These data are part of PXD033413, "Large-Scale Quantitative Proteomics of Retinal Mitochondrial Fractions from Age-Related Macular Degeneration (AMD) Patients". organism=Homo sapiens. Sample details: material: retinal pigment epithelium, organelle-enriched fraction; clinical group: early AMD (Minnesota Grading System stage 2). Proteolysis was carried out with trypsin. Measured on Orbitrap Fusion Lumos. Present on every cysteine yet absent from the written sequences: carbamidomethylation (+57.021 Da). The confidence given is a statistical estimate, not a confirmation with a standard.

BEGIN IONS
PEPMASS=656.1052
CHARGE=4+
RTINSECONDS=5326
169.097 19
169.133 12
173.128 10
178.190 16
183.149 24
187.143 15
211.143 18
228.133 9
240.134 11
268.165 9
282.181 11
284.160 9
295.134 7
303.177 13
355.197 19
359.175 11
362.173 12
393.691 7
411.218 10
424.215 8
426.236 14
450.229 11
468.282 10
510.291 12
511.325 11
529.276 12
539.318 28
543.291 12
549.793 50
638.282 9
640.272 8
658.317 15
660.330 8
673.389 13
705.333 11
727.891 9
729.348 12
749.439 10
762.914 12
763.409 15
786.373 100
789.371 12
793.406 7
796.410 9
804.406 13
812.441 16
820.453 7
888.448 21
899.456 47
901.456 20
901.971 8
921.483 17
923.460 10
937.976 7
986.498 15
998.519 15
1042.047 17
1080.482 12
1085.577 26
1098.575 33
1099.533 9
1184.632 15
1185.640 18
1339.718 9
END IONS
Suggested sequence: APVSALPLAPN[Deamidated]HLGGGAVVLGAESHASK (confidence 0.80) / another sequence or form (confidence 0.20)
Measured neutral mass: 2620.392 Da
Peak annotations: b2 at 169.097, internal-LP-CO at 183.149, internal-LP at 211.143, internal-LGG at 228.133, b3 at 268.165, internal-ALP at 282.181, internal-PVS at 284.160, b4 at 355.197, y8²⁺ at 393.691, b5 at 426.236, y9²⁺ at 450.229, internal-PVSAL at 468.282, a6 at 511.325, y5 at 529.276, b6 at 539.318, y6 at 658.317, y7 at 729.348, b17²⁺ at 762.914, b17²⁺ iso1 at 763.409, y8 at 786.373, b18²⁺ at 812.441, y9 at 899.456, y19²⁺ at 901.456, y10 at 998.519, y22²⁺ at 1042.047, y23²⁺ at 1098.575, b26-H2O²⁺ at 1185.640, b14 at 1339.718